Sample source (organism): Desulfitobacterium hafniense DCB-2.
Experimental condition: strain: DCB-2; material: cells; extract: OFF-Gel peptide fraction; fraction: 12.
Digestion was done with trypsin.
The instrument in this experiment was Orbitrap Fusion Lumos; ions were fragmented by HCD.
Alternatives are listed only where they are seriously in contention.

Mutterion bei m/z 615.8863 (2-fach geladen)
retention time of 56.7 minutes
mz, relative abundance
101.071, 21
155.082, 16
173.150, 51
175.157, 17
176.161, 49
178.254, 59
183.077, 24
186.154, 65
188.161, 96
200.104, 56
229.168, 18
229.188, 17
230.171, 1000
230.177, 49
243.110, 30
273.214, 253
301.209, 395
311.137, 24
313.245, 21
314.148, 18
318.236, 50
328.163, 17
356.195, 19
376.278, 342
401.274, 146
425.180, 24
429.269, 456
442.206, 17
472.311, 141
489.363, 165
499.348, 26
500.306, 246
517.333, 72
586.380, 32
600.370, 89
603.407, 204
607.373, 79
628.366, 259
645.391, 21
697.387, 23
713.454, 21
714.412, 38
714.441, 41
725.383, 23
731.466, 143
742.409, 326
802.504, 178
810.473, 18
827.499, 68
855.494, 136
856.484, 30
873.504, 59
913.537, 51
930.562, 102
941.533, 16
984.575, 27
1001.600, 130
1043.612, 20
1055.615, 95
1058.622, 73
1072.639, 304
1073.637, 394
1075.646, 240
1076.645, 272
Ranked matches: {"[TMT6plex]-AQAQNLK[TMT6plex]": "99%"}
Calculated mass: 1229.7498 Da | Precursor mass error: +6.7 ppm | Backbone bonds with an ion: 6 of 6 | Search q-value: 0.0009 | Protein: Ketol-acid reductoisomerase (NADP(+)) (ilvC, B8FU98) | Precursor neutral mass: 1229.758 Da | Termini: one end was not made by the enzyme
Fragment matches:
imm. Q 101.071
int. QA 200.104
whole tag 230.171
int. QN 243.110
a1 273.214
b1 301.209
int. AQN 314.148
int. QAQ 328.163
int. QNL 356.195
y1 376.278
a2 401.274
b2 429.269
int. QAQN 442.206
a3 472.311
y2 489.363
b3 500.306
y3-NH3 586.380
a4 600.370
y3 603.407
precursor-NH3++ 607.373
b4 628.366
y4-H2O 713.454
a5 714.412
y4-NH3 714.441
b5-NH3 725.383
y4 731.466
b5 742.409
y5 802.504
a6 827.499
b6 855.494
y6-NH3 913.537
y6 930.562